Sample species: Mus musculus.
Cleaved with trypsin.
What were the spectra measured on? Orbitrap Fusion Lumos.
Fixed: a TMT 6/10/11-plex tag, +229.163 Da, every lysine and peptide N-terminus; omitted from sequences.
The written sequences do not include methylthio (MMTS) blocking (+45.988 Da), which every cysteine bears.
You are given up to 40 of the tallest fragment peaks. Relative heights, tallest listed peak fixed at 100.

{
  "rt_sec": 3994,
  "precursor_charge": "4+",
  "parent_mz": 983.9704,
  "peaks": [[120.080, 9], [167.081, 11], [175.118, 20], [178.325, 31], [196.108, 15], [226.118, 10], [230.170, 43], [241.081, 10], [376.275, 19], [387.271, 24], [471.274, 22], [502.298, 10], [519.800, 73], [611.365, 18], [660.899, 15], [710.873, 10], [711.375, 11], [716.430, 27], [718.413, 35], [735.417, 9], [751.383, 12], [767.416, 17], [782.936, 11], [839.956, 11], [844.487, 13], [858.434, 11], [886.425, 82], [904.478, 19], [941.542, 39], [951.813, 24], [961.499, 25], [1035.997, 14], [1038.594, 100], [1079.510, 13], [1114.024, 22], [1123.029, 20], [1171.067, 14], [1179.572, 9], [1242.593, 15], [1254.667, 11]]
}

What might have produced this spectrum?
  TYEQIKVDENENCSSLGS[+79.9663]PSEPPQTLDLVR, good

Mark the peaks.
ion	m/z
y1	175.12
internal PQ	226.12
intact tag	230.17
y3	387.27
y8++	471.27
y4	502.30
y9++	519.80
b6++	611.37
b7++	660.90
y13-H3PO4++	710.87
y13-H3PO4++ isotope	711.38
y6	716.43
b8++	718.41
b4	751.38
b9++	782.94
b10++	839.96
y7	844.49
b11++	904.48
y8	941.54
b12++	961.50
b13++	1036.00
y9	1038.59
b14++	1079.51
b15-H2O++	1114.02
b15++	1123.03
b16-NH3++	1171.07
b16++	1179.57
b18-H3PO4++	1242.59
y11	1254.67

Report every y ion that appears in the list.
y1, y3, y4, y6, y7, y8, y9 and y11.

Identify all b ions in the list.
b4, b6, b7, b8, b9, b10, b11, b12, b13, b14, b15 and b16.

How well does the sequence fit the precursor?
The theoretical value, m/z 983.9729, yields a relative error of -2.6 ppm.